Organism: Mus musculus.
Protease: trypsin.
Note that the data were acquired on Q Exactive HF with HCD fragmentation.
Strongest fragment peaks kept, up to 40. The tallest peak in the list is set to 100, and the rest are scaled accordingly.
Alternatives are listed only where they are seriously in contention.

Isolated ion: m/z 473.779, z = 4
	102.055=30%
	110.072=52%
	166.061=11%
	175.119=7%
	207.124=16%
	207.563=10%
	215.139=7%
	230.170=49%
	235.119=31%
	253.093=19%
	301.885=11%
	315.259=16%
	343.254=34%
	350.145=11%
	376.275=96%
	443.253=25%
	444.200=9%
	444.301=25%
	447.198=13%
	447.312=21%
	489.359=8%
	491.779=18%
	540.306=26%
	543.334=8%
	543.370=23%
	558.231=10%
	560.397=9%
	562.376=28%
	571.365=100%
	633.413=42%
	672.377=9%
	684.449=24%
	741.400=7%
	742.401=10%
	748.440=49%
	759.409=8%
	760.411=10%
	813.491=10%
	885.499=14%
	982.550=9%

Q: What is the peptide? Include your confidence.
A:
#1 [+229.1629]-LEVLEPPHDASVK[+229.1629] (0.99)

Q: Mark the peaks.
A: 376.275: y1 | 562.376: y3 | 633.413: y4 | 748.440: y5 | 885.499: y6 | 443.253: y6++ | 982.550: y7 | 491.779: y7++ | 540.306: y8++ | 343.254: b1 | 571.365: b3 | 684.449: b4 | 813.491: b5 | 315.259: a1 | 444.301: a2 | 543.370: a3 | 207.124: internal-PH-CO | 235.119: internal-PH | 253.093: internal-HD | 350.145: internal-PHD | 447.198: internal-PPHD | 102.055: immonium E | 110.072: immonium H | 230.170: intact tag

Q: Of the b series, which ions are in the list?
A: b1, b3, b4 and b5.

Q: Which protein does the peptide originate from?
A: Obscurin (Obscn, A2AAJ9), residues 5378 to 5390.